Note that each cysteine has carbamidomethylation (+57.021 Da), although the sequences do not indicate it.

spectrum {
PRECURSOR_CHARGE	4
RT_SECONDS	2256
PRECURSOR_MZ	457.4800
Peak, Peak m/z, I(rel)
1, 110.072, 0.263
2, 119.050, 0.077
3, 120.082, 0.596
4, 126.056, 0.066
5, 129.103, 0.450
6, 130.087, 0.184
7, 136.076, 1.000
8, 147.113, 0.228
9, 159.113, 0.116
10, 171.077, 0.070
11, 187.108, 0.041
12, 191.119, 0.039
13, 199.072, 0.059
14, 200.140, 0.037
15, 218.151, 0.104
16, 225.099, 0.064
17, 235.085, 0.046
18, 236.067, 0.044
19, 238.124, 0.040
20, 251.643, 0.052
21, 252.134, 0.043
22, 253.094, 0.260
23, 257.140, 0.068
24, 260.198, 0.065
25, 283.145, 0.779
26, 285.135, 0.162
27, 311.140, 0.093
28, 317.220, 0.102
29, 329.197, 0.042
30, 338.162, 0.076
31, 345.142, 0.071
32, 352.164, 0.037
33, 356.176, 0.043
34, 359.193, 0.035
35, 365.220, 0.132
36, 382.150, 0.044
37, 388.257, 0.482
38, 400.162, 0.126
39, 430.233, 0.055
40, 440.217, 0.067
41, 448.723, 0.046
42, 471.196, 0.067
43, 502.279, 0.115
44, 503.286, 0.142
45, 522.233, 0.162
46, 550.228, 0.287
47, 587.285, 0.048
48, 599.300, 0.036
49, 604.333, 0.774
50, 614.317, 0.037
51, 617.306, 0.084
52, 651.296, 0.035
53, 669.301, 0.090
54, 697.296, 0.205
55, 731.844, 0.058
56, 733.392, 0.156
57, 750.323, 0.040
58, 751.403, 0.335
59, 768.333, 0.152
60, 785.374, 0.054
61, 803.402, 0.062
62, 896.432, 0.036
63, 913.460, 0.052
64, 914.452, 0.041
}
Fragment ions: 147.113 = y1+ +K, 260.198 = y2+ +L, 317.220 = y3+ +G, 159.113 = y3++, 388.257 = y4+ +A, 503.286 = y5+ +D, 604.333 = y6+ +T, 751.403 = y7+ +F, 913.460 = b8+, 129.103 = y1-H2O+, 130.087 = y1-NH3+, 733.392 = y7-H2O+, 199.072 = b2-NH3+, 550.228 = b5-NH3+, 697.296 = b6-NH3+, 768.333 = b7-NH3+, 896.432 = b8-NH3+, 448.723 = b8-NH3++, 187.108 = int. SV, 200.140 = int. AK, 225.099 = int. DH-CO, 253.094 = int. DH, 257.140 = int. HF-CO, 283.145 = int. YF-CO, 285.135 = int. HF, 311.140 = int. YF, 345.142 = int. TDAG, 352.164 = int. VDH, 356.176 = int. HFA, 400.162 = int. DHF, 110.072 = Imm-H, 120.082 = Imm-F, 136.076 = Imm-Y
Sequence: QSVDHFAKYFTDAGLK
P(correct): 90%
Modified residues: none
Formula: C84H123N21O25
Calculated mass: 1825.8999 Da
Intensity explained: 79%
Bonds covered: 8 of 15
Source protein: eIF5-mimic protein 1 (BZW2, Q9Y6E2)
Taxon: Homo sapiens
Order taken from the database: Q1-K8

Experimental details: Taxon: Homo sapiens. Protease for the digest: trypsin. Fragmented by HCD.